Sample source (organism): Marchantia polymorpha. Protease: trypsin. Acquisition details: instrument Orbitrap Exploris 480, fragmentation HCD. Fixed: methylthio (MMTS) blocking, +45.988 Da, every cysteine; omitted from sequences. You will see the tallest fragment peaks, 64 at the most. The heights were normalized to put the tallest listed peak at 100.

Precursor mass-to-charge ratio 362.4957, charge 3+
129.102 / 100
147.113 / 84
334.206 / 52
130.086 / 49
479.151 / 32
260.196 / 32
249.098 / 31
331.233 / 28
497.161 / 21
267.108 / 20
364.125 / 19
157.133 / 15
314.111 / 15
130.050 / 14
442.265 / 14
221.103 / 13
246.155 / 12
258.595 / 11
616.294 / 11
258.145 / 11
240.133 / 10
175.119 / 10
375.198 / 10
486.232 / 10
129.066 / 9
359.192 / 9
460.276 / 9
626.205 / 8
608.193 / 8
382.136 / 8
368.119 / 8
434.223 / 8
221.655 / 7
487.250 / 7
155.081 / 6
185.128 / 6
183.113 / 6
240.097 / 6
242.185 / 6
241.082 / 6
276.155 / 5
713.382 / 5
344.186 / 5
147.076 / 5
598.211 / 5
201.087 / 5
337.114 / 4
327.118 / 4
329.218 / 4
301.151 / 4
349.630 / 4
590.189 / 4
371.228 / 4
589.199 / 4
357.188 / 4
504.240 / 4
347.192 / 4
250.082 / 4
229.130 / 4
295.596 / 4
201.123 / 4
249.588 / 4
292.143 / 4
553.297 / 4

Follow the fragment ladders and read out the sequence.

The precursor at m/z 362.4957, charge 3+, has a neutral mass of 1084.465 Da.

y-ion series, C-terminus onward, starting at 19.018 (water plus a proton):
y1 147.113: +128.095 = K
y2 260.196: +113.083 = L/I
y3 331.233: +71.037 = A
y4 460.276: +129.043 = E
End of the y ladder to MH+: 625.20 = a gap, left open

Series: b; read from: N-terminus; start: a proton (1.007):
b2 267.108: +266.101 = a gap that may be E + H (this step gives no order)
b3 382.136: +115.028 = D
b4 497.161: +115.025 = D
b5 626.205: +129.044 = E

Putting the steps together: [266.101]DDEEALK. This is not a full sequence. L is written for L/I.

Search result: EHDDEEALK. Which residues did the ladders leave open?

266.101 = EH (calculated 266.102)
The whole peptide comes to 1084.467 Da, against 1084.465 measured.

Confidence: near certain
Ions assigned:
129.102: y1-H2O
130.086: y1-NH3
147.113: y1
157.133: internal AL-CO
185.128: internal AL
201.087: internal EA
242.185: y2-H2O
249.098: b2-H2O
260.196: y2
267.108: b2
331.233: y3
364.125: b3-H2O
368.119: internal HDD
382.136: b3
442.265: y4-H2O
460.276: y4
479.151: b4-H2O
497.161: b4
598.211: a5
608.193: b5-H2O
626.205: b5